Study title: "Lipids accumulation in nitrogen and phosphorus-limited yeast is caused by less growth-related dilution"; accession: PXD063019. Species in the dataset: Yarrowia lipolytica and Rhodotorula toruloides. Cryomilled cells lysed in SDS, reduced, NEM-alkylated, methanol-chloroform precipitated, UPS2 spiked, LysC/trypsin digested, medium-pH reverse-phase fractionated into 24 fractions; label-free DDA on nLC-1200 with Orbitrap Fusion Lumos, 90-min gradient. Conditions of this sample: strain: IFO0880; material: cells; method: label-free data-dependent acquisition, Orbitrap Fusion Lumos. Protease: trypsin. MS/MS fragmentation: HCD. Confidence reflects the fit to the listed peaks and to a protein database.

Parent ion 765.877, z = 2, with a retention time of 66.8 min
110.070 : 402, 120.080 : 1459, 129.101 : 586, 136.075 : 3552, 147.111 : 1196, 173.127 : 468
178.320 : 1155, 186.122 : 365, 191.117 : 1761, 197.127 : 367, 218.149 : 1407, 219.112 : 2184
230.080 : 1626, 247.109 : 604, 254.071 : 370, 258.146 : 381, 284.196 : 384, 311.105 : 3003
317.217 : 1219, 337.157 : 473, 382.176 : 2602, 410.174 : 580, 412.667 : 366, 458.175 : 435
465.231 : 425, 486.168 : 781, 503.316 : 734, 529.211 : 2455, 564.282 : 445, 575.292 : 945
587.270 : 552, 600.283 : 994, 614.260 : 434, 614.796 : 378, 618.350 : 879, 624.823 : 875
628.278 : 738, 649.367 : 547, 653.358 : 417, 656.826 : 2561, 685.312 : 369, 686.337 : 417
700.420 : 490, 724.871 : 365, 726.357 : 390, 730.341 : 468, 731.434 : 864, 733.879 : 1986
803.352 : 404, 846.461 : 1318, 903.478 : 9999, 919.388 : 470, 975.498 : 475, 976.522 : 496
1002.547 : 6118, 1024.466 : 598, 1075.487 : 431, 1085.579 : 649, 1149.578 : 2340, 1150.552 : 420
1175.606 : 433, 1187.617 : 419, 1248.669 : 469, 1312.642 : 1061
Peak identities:
ion	m/z
y1	147.11
y2	218.15
y3	317.22
y5	503.32
y6	618.35
y7	731.43
y8	846.46
y9	903.48
y10	1002.55
y11	1149.58
y11 2+	575.29
y12	1312.64
y12 2+	656.83
b2	219.11
b3	382.18
b4	529.21
b5	628.28
y1-H2O	129.10
y11-CH4SO	1085.58
y12-CH4SO 2+	624.82
b5-CH4SO	564.28
a2	191.12
a5	600.28
parent-CH4SO 2+	733.88
internal M(+15.99)V	247.11
internal YM(+15.99)	311.11
internal YM(+15.99)V	410.17
internal FYM(+15.99)	458.18
F immonium	120.08
Y immonium	136.08
Possible peptides: {"AFYM(+15.99)VGDIDSVVAK": "secure"}
Formula: C69H107N15O22S; Explained intensity: 77%; Bonds covered: 11 of 13; Measured neutral mass: 1529.739 Da; Peptide ends: one end was not made by the enzyme; Stretches of unproven order: A1-F2, S10-V11